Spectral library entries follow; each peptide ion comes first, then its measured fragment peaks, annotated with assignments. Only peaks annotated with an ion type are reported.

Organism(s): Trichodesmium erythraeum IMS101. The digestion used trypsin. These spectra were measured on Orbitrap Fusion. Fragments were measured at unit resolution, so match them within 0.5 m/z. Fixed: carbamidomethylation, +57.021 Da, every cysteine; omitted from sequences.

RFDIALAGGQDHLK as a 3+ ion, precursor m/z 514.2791
260.36 4 y2
377.81 5 y7(2+)
397.39 10 y3
419.33 28 b3
420.35 6 b3 iso1
495.29 8 y4-NH3
532.40 38 b4
533.36 11 b4 iso1
575.40 15 a5
603.38 100 b5
604.33 36 b5 iso1
679.35 10 y6-H2O
688.41 19 a6
697.37 11 y6
716.40 42 b6
717.39 18 b6 iso1
736.37 4 y7-H2O
754.40 45 y7
755.36 19 y7 iso1
787.46 4 b7
825.37 34 y8
826.37 16 y8 iso1
938.45 5 y9
Conf.: 0.99

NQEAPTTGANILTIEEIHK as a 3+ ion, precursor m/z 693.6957
243.10 74 b2
266.18 26 y2-H2O
284.16 88 y2
344.15 22 a3
355.15 25 b3-NH3
372.07 66 b3
373.15 23 b3 iso1
397.20 28 y3
426.14 25 b4-NH3
443.15 38 b4
655.27 61 y5
768.45 51 y6
819.44 59 y15(2+)
869.38 100 y7
982.49 90 y8
983.51 68 y8 iso1
1097.55 24 b11
1210.63 22 b12
Conf.: 0.99

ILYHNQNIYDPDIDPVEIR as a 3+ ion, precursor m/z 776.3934
136.11 20 imm Y
175.18 14 y1
199.11 8 a2
288.23 18 y2
417.20 7 y3
442.14 12 b7(2+)
527.24 11 b4 or y9(2+)
613.35 100 y5
614.32 33 y5 iso1
701.20 15 y17(3+)
728.37 18 y6
769.30 11 b6
841.36 14 y7
855.42 8 a7
883.43 27 b7
996.42 10 b8
1053.47 38 y9
1054.46 11 y9 iso1
1274.52 8 b10
Conf.: 0.99